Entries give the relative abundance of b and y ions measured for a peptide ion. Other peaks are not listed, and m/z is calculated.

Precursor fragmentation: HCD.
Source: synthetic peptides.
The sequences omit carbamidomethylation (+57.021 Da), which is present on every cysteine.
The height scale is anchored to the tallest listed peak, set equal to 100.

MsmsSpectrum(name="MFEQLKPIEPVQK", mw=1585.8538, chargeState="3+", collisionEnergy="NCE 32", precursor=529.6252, ions=[(147.11, 15.0, "y1"), (236.15, 4.0, "y4++"), (275.17, 15.0, "y2"), (279.12, 20.0, "b2"), (374.24, 3.0, "y3"), (405.74, 22.0, "y7++"), (408.16, 7.0, "b3"), (469.79, 6.0, "y8++"), (471.29, 56.0, "y4"), (526.33, 2.0, "y9++"), (536.22, 7.0, "b4"), (590.36, 7.0, "y10++"), (600.34, 12.0, "y5"), (649.30, 4.0, "b5"), (654.88, 39.0, "y11++"), (713.42, 6.0, "y6"), (728.41, 57.0, "y12++"), (810.47, 100.0, "y7"), (938.57, 15.0, "y8"), (1051.65, 6.0, "y9"), (1116.58, 1.0, "b9"), (1179.71, 1.0, "y10")])

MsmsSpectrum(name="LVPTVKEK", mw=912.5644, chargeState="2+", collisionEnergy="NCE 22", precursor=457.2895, ions=[(213.16, 19.0, "b2"), (351.21, 100.0, "y6++"), (400.75, 1.0, "y7++"), (701.42, 49.0, "y6")])

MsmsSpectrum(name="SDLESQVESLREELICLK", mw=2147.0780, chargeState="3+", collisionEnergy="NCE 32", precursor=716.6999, ions=[(147.11, 6.0, "y1"), (203.07, 15.0, "b2"), (260.20, 7.0, "y2"), (316.15, 13.0, "b3"), (420.23, 14.0, "y3"), (445.19, 4.0, "b4"), (533.31, 3.0, "y4"), (630.85, 12.0, "y10++"), (646.40, 2.0, "y5"), (695.37, 18.0, "y11++"), (744.91, 23.0, "y12++"), (808.94, 16.0, "y13++"), (852.45, 100.0, "y14++"), (916.97, 58.0, "y15++"), (973.52, 22.0, "y16++"), (1031.03, 4.0, "y17++"), (1173.67, 2.0, "y9"), (1260.70, 1.0, "y10")])

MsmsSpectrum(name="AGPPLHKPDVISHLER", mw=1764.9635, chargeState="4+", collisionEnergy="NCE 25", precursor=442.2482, ions=[(129.07, 14.9, "b2"), (175.12, 4.5, "y1"), (226.12, 3.0, "b3"), (304.16, 1.5, "y2"), (321.17, 6.0, "y5++"), (355.86, 11.9, "y9+++"), (377.71, 4.5, "y6++"), (398.56, 6.0, "y10+++"), (417.25, 9.0, "y3"), (427.25, 7.5, "y7++"), (444.25, 11.9, "y11+++"), (450.58, 1.5, "b13+++"), (481.94, 6.0, "y12+++"), (514.29, 82.1, "y13+++"), (533.29, 22.4, "y9++"), (546.64, 100.0, "y14+++"), (554.30, 6.0, "y4"), (565.65, 46.3, "y15+++"), (597.34, 6.0, "y10++"), (641.34, 14.9, "y5"), (665.86, 7.5, "y11++"), (722.41, 1.5, "y12++"), (754.42, 11.9, "y6"), (770.93, 13.4, "y13++"), (1065.57, 6.0, "y9")])

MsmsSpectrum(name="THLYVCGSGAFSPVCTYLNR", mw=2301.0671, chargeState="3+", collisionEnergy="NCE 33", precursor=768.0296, ions=[(175.12, 21.0, "y1"), (239.11, 26.0, "b2"), (289.16, 5.0, "y2"), (352.20, 20.0, "b3"), (402.25, 13.0, "y3"), (413.70, 3.0, "y6++"), (416.19, 3.0, "b7++"), (488.22, 6.0, "b9++"), (511.76, 27.0, "y8++"), (515.26, 17.0, "b4"), (523.74, 3.0, "b10++"), (555.27, 3.0, "y9++"), (565.31, 19.0, "y4"), (614.33, 20.0, "b5"), (666.36, 21.0, "y5"), (774.36, 6.0, "b6"), (826.39, 65.0, "y6"), (925.46, 28.0, "y7"), (975.44, 20.0, "b9"), (1022.51, 100.0, "y8"), (1046.47, 43.0, "b10"), (1109.54, 39.0, "y9"), (1193.54, 5.0, "b11"), (1256.61, 13.0, "y10"), (1280.57, 5.0, "b12")])

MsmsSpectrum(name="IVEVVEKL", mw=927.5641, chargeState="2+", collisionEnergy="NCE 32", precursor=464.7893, ions=[(132.10, 9.4, "y1"), (213.16, 88.5, "b2"), (244.66, 3.1, "y4++"), (260.20, 100.0, "y2"), (342.20, 27.1, "b3"), (389.24, 60.4, "y3"), (408.25, 2.1, "y7++"), (441.27, 8.3, "b4"), (488.31, 51.0, "y4"), (540.34, 2.1, "b5"), (587.38, 41.7, "y5"), (716.42, 95.8, "y6"), (797.48, 3.1, "b7"), (815.49, 39.6, "y7")])

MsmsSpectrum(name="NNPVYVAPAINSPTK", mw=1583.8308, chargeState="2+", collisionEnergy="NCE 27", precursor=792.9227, ions=[(229.09, 28.0, "b2"), (326.15, 20.0, "b3"), (345.21, 5.0, "y3"), (414.23, 2.0, "y8++"), (425.21, 21.0, "b4"), (432.25, 5.0, "y4"), (546.29, 7.0, "y5"), (588.28, 11.0, "b5"), (659.37, 4.0, "y6"), (678.88, 29.0, "y13++"), (687.35, 8.0, "b6"), (730.41, 3.0, "y7"), (758.38, 4.0, "b7"), (827.46, 100.0, "y8"), (898.50, 85.0, "y9"), (997.57, 65.0, "y10"), (1160.63, 89.0, "y11"), (1259.70, 12.0, "y12"), (1356.75, 28.0, "y13")])

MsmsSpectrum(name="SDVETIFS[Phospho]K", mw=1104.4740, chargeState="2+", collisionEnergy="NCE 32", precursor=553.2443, ions=[(147.11, 88.0, "y1"), (203.07, 100.0, "b2"), (302.13, 37.0, "b3"), (314.11, 16.0, "y2"), (675.31, 53.0, "y5"), (804.35, 22.0, "y6"), (903.42, 22.0, "y7")])

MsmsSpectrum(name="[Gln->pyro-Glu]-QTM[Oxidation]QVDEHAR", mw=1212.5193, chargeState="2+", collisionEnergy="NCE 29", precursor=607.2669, ions=[(175.12, 13.0, "y1"), (246.16, 23.0, "y2"), (360.12, 22.0, "b3"), (363.68, 2.0, "y6++"), (383.21, 26.0, "y3"), (427.71, 5.0, "y7++"), (488.18, 41.0, "b4"), (501.23, 14.0, "y8++"), (512.26, 26.0, "y4"), (551.75, 2.0, "y9++"), (587.25, 17.0, "b5"), (627.28, 100.0, "y5"), (702.28, 3.0, "b6"), (726.35, 40.0, "y6"), (854.41, 24.0, "y7"), (968.38, 5.0, "b8"), (1039.41, 3.0, "b9")])

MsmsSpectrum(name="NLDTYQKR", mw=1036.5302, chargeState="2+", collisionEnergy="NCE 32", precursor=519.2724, ions=[(175.12, 11.0, "y1"), (228.13, 23.0, "b2"), (297.67, 1.0, "y4++"), (303.21, 4.0, "y2"), (343.16, 6.0, "b3"), (348.20, 8.0, "y5++"), (405.71, 16.0, "y6++"), (431.27, 7.0, "y3"), (444.21, 2.0, "b4"), (462.25, 21.0, "y7++"), (594.34, 16.0, "y4"), (695.38, 35.0, "y5"), (810.41, 100.0, "y6"), (923.49, 4.0, "y7")])

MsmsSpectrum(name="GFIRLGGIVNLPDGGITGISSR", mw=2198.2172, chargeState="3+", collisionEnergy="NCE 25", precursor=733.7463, ions=[(175.12, 1.0, "y1"), (349.18, 4.0, "y3"), (407.75, 2.0, "b8++"), (457.28, 5.0, "b9++"), (474.28, 2.0, "b4"), (514.31, 18.0, "b10++"), (519.29, 7.0, "y5"), (530.28, 64.0, "y11++"), (570.85, 21.0, "b11++"), (586.82, 9.0, "y12++"), (587.37, 2.0, "b5"), (620.34, 16.0, "y6"), (644.39, 2.0, "b6"), (693.37, 1.0, "y14++"), (701.41, 2.0, "b7"), (733.91, 13.0, "b15++"), (790.44, 8.0, "y8"), (814.49, 15.0, "b8"), (847.46, 12.0, "y9"), (913.56, 13.0, "b9"), (962.49, 11.0, "y10"), (1027.60, 36.0, "b10"), (1059.54, 100.0, "y11"), (1140.69, 35.0, "b11"), (1172.63, 3.0, "y12"), (1286.67, 3.0, "y13")])

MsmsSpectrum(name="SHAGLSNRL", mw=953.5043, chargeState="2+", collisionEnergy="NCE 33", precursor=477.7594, ions=[(225.10, 83.0, "b2"), (296.14, 18.0, "b3"), (353.16, 4.0, "b4"), (402.25, 2.0, "y3"), (412.21, 2.0, "b8++"), (434.24, 18.0, "y8++"), (466.24, 2.0, "b5"), (489.28, 9.0, "y4"), (602.36, 5.0, "y5"), (659.38, 50.0, "y6"), (730.42, 100.0, "y7")])

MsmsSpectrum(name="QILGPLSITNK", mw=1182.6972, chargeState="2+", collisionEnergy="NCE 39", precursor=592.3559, ions=[(147.11, 31.8, "y1"), (242.15, 47.7, "b2"), (261.16, 47.7, "y2"), (338.21, 22.7, "y6++"), (355.23, 6.8, "b3"), (362.20, 100.0, "y3"), (386.73, 21.6, "y7++"), (412.26, 2.3, "b4"), (415.24, 3.4, "y8++"), (475.29, 34.1, "y4"), (562.32, 88.6, "y5"), (675.40, 29.5, "y6"), (709.42, 2.3, "b7"), (772.46, 43.2, "y7"), (829.48, 68.2, "y8"), (942.56, 39.8, "y9"), (1037.60, 3.4, "b10"), (1055.65, 2.3, "y10")])

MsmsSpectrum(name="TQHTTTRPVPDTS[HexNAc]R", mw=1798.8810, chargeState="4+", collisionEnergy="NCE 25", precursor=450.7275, ions=[(175.12, 5.0, "y1"), (230.11, 83.0, "b2"), (367.17, 47.0, "b3"), (413.71, 16.0, "b7++"), (444.90, 13.0, "y10+++"), (468.22, 12.0, "b4"), (511.77, 30.0, "b9++"), (565.79, 26.0, "y8++"), (616.32, 100.0, "y9++"), (617.81, 23.0, "b11++"), (668.34, 3.0, "b12++")])